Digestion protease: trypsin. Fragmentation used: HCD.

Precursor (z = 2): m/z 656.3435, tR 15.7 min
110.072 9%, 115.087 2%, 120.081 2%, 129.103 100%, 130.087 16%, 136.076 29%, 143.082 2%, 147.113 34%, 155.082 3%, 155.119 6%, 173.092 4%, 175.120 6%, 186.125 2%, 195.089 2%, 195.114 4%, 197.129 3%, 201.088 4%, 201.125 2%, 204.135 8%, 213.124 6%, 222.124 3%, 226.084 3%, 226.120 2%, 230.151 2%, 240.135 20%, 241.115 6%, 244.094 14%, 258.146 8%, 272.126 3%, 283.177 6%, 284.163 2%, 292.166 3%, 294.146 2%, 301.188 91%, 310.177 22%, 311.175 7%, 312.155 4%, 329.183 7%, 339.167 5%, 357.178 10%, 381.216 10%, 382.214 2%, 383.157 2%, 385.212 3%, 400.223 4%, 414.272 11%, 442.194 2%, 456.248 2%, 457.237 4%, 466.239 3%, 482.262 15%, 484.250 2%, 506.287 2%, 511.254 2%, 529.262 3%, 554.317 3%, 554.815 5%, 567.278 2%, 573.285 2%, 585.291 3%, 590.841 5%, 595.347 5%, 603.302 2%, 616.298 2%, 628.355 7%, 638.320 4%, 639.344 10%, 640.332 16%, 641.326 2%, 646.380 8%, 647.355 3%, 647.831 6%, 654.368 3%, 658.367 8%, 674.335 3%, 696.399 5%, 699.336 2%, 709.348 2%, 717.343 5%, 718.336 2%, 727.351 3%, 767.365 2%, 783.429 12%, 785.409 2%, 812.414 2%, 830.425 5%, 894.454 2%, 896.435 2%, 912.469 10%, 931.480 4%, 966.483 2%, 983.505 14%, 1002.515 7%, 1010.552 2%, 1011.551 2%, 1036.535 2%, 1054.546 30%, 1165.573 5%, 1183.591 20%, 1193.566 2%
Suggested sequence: KEAAESTLTAYK (99%)
Modifications: none | Monoisotopic mass: 1310.6718 Da | Error: +0.5 ppm | Bonds covered: 11 of 11 | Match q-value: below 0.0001 | Measured neutral mass: 1310.672 Da | Stretches of unproven order: none
Peak identities:
ion	m/z
y1-H2O	129.103
a3	301.188
y1	147.113
y10	1054.546
Imm-Y	136.076
y2	310.177
b2-H2O	240.135
y11	1183.591
y1-NH3	130.087
y4	482.262
y9	983.505
y7	783.429
y3	381.216
y8	912.469
b2	258.146
b3-H2O	311.175
b10	1002.515
b3	329.183
precursor-NH3^2+	647.831
b2-NH3	241.115
b7	717.343
b11	1165.573
y6	696.399
b8	830.425
y5	595.347
int(TA)	173.092
int(EA)	201.088
b3-NH3	312.155
b9	931.480
b9-H2O^2+	457.237
b4	400.223
y2-H2O	292.166
b5	529.262
b9^2+	466.239
int(TA-H2O)	155.082
int(EAA)	272.126
b5-H2O	511.254
b4-H2O	382.214
b6	616.298
a2	230.151
y8-H2O	894.454
b8-H2O	812.414
int(AA-CO)	115.087
y9-NH3	966.483
y10-H2O	1036.535
b7-H2O	699.336
int(AA)	143.082